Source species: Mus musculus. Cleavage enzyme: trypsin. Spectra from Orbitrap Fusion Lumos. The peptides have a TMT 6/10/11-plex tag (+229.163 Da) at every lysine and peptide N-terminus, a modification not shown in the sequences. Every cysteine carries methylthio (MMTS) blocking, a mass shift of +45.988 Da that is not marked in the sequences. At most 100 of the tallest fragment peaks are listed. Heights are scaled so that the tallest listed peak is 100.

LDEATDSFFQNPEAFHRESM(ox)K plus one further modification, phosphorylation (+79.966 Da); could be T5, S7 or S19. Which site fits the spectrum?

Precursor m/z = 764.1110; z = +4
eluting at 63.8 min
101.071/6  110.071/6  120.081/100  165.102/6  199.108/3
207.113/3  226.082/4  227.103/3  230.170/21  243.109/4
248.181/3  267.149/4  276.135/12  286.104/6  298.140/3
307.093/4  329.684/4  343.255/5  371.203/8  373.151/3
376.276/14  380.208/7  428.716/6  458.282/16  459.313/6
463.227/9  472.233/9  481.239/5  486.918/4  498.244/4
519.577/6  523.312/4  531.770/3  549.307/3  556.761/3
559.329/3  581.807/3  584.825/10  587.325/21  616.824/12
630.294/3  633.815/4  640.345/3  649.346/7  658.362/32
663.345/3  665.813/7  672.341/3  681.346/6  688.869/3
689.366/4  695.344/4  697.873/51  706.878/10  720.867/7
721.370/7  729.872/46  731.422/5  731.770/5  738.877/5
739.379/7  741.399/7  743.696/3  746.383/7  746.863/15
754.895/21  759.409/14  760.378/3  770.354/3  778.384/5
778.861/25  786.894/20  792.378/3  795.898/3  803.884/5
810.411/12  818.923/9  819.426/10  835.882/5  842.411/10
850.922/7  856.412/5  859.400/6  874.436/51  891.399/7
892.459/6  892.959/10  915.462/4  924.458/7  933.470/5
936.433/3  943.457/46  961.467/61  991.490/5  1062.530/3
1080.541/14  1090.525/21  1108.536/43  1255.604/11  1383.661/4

S19 bears the modification, and the peptide is LDEATDSFFQNPEAFHRES(ph)M(ox)K. The observation of y10 2+ at 778.861, b7 at 961.467 and b8 at 1108.536 is consistent with S19 and inconsistent with S7. For b6 at 874.436, b7 at 961.467 and b8 at 1108.536, S19 gives a match and placement on T5 gives none.

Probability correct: 0.99
Assigned peaks: 101.071 (immonium Q), 110.071 (immonium H), 120.081 (immonium F), 199.108 (PE-CO internal), 227.103 (PE internal), 230.170 (intact tag), 243.109 (QN internal), 276.135 (FQ internal), 298.140 (PEA internal), 343.255 (b1), 376.276 (y1), 458.282 (b2), 459.313 (y2-CH4SO), 519.577 (y10 3+), 523.312 (y2), 556.761 (y6 2+), 559.329 (a3), 587.325 (b3), 616.824 (y8-H3PO4 2+), 630.294 (y7 2+), 633.815 (y8-CH4SO 2+), 640.345 (b4-H2O), 658.362 (b4), 665.813 (y8 2+), 681.346 (y9-H3PO4 2+), 721.370 (y4-H3PO4), 729.872 (y10-H3PO4 2+), 741.399 (b5-H2O), 746.863 (y10-CH4SO 2+), 759.409 (b5), 770.354 (y10-NH3 2+), 778.861 (y10 2+), 786.894 (y11-H3PO4 2+), 803.884 (y11-CH4SO 2+), 835.882 (y11 2+), 850.922 (y12-H3PO4 2+), 874.436 (b6), 891.399 (y12-NH3 2+), 924.458 (y13-H3PO4 2+), 933.470 (a7), 943.457 (b7-H2O), 961.467 (b7), 1080.541 (a8), 1090.525 (b8-H2O), 1108.536 (b8), 1255.604 (b9), 1383.661 (b10)